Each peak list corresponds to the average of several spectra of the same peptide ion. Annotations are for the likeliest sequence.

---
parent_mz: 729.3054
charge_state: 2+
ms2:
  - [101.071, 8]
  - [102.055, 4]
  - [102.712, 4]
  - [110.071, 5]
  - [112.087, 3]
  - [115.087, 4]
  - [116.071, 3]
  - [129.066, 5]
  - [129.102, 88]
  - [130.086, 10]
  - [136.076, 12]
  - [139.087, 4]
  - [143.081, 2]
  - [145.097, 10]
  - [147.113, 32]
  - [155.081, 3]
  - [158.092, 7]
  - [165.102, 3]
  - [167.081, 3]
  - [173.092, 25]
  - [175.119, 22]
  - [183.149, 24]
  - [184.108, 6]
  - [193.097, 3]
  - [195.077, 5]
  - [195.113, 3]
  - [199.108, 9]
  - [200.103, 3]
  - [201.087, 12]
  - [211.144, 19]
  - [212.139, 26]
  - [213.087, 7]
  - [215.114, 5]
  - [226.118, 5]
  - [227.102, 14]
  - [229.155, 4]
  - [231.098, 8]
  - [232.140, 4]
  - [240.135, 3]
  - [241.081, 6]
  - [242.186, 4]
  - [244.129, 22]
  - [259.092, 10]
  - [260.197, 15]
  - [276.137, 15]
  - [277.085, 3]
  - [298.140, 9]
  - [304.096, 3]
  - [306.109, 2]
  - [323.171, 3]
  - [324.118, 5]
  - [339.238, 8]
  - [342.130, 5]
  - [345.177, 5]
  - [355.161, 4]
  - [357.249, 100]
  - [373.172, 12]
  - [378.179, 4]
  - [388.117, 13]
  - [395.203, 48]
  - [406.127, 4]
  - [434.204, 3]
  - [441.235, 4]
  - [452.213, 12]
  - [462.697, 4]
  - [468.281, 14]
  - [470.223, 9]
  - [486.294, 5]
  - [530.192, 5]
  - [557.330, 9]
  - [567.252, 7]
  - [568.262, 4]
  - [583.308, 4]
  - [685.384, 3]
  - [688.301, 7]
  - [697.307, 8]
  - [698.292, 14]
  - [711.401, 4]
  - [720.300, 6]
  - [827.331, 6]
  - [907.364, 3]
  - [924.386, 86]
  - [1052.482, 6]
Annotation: 175.12 = y1 | 232.14 = y2 | 395.20 = y3 | 567.25 = y5 | 698.29 = y6 | 827.33 = y7 | 924.39 = y8 | 462.70 = y8^2+ | 1052.48 = y9 | 259.09 = b2 | 406.13 = b3 | 158.09 = y1-NH3 | 215.11 = y2-NH3 | 378.18 = y3-NH3 | 907.36 = y8-NH3 | 241.08 = b2-H2O | 342.13 = b3-CH4SO | 388.12 = b3-H2O | 470.22 = b4-CH4SO | 102.06 = a1 | 231.10 = a2 | 697.31 = parent-CH4SO^2+ | 720.30 = parent-H2O^2+ | 304.10 = internal MGD | 530.19 = internal PEMGD | 112.09 = immonium R-NH3 | 136.08 = immonium Y | 568.26 = y5 isotope
Leading candidate: EEM(+15.99)KPEMGDYGR
Confidence in the match: almost certain, 99%
Modifications: oxidation on M3
Matched intensity: 34%
Backbone bonds with an ion: 9 of 11

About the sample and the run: Taxon: Escherichia coli. The technique used to fragment the peptides was HCD.